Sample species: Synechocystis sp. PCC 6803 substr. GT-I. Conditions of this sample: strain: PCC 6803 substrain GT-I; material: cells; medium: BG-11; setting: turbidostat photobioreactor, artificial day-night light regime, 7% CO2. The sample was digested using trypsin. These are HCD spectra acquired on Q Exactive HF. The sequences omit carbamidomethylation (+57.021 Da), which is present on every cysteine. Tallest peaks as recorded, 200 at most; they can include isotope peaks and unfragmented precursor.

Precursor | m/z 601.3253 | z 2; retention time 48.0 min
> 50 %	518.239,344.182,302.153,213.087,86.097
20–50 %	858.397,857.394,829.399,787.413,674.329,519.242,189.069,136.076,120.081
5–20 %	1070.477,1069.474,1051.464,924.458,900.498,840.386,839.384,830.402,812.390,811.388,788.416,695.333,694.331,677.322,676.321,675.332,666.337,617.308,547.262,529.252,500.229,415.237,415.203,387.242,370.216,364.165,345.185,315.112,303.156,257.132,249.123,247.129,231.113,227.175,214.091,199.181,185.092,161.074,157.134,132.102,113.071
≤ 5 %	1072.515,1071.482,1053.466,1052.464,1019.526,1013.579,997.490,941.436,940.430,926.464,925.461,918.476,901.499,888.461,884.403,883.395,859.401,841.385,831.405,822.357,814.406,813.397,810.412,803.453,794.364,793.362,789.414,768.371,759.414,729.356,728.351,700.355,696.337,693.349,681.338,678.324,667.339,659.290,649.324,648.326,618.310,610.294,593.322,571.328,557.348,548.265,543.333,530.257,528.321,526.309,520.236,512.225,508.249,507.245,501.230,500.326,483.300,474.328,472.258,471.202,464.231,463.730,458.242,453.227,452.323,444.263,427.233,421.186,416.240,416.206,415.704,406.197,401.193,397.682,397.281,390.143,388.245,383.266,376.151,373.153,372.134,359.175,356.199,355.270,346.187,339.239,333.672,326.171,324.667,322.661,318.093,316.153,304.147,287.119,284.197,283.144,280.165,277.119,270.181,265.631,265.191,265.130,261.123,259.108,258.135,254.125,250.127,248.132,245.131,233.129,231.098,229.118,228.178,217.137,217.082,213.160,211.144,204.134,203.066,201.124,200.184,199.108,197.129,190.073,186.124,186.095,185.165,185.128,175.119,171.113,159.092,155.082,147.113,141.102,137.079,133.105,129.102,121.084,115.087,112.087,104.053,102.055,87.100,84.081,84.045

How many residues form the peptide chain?
12 residues in total.

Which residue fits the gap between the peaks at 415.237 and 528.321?
The peaks are 113.084 apart, matching leucine or isoleucine (L/I) with residue mass 113.084.

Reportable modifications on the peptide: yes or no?
No.

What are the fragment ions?
147.113  y1
204.134  y2
364.165  y3
421.186  y4
518.239  y5
617.308  y6
674.329  y7
787.413  y8
900.498  y9
1013.579  y10
189.069  b2
302.153  b3
415.237  b4
528.321  b5
129.102  y1-H2O
186.124  y2-H2O
161.074  a2
387.242  a4
500.326  a5
270.181  int(LGV)
284.197  int(ILG)
315.112  int(PGC)
372.134  int(PGCG)
383.266  int(ILGV)
397.281  int(LILG)
84.081  imm(K-NH3)
86.097  imm(L/I)
104.053  imm(M)
87.100  imm(L/I) M+1
190.073  b2 M+1
303.156  b3 M+1
388.245  a4 M+1
416.240  b4 M+1
519.242  y5 M+1
618.310  y6 M+1
675.332  y7 M+1
788.416  y8 M+1
789.414  y8 M+2
901.499  y9 M+1

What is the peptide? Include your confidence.
GMLILGVPGCGK
Match probability: 0.99

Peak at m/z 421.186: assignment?
For m/z 421.186, the assignment is y4: the last 4 residues (GCGK), charge 1+.

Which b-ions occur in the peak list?
b2, b3, b4 and b5.